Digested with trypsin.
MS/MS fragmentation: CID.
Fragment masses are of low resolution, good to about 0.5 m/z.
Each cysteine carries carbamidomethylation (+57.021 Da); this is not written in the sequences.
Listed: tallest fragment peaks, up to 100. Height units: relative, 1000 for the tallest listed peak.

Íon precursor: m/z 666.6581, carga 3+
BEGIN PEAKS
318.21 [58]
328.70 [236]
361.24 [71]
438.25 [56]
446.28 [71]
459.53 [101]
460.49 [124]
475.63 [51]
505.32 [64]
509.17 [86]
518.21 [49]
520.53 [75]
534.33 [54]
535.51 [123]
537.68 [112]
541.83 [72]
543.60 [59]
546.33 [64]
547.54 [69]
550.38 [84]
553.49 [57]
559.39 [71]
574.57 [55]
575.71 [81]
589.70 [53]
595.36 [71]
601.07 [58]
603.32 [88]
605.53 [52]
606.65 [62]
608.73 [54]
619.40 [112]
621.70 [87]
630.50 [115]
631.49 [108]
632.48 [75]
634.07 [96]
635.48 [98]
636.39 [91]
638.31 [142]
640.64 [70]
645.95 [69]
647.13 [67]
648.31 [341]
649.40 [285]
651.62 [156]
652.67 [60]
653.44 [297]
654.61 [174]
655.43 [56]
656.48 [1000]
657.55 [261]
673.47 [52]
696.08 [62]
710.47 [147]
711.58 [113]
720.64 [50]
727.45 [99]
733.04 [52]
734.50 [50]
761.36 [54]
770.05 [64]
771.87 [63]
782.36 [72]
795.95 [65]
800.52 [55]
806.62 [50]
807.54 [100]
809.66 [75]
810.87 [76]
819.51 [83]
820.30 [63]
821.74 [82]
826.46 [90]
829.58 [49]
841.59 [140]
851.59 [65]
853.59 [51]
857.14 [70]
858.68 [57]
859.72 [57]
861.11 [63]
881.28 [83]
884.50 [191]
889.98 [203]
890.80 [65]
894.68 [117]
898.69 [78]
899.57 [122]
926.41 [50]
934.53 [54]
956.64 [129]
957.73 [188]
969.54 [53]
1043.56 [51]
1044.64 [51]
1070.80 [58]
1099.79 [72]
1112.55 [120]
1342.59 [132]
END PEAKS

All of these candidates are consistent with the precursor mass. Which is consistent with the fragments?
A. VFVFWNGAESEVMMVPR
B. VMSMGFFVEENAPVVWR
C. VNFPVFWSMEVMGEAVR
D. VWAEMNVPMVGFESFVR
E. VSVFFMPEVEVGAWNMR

Selected: B, VMSMGFFVEENAPVVWR. Counting the matched b and y ions gives 4 for A, 16 for B, 4 for C, 4 for D and 5 for E.

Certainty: 99%
Interpreted peaks:
361.24: y2+
460.49: y3+
559.39: y4+
656.48: y5+
727.45: y6+
841.59: y7+
1099.79: y9+
550.38: y9++
673.47: y11++
884.50: y15++
318.21: b3+
653.44: b6+
800.52: b7+
899.57: b8+
1342.59: b12+
770.05: b14++
819.51: b15++
710.47: y6-NH3+
635.48: b6-H2O+
657.55: y5+ M+1